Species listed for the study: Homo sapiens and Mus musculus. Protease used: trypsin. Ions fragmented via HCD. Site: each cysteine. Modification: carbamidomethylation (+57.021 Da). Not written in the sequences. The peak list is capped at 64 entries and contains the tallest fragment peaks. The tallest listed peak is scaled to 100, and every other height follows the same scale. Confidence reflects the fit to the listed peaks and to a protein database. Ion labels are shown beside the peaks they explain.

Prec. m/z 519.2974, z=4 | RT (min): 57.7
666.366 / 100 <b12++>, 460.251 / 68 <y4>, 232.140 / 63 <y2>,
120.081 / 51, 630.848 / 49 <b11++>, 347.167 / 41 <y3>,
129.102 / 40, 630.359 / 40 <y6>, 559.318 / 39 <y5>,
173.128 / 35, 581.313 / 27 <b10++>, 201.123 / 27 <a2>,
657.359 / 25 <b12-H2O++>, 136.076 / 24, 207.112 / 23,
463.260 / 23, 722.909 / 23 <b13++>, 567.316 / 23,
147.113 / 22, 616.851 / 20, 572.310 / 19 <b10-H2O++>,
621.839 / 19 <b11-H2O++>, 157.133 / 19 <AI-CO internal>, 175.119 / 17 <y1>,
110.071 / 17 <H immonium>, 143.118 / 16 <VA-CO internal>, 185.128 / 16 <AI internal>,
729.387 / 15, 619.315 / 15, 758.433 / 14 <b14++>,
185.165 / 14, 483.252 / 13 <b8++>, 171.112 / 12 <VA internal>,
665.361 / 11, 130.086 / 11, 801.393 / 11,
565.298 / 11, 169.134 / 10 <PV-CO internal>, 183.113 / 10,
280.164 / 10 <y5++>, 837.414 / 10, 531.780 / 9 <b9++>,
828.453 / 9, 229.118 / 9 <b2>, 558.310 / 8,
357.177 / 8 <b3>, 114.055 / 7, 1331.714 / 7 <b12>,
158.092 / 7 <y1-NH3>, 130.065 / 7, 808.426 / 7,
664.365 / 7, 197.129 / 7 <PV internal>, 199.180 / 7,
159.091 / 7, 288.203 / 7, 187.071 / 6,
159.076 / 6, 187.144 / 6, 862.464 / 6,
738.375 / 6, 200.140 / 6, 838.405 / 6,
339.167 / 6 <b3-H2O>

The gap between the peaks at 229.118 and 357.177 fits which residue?
The distance between the peaks is 128.059, which fits the residue mass of glutamine (Q), 128.059.

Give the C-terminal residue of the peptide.
Arginine, written R.

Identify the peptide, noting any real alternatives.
{"EVQLMHRAPVVAIAVLDGR": 0.90}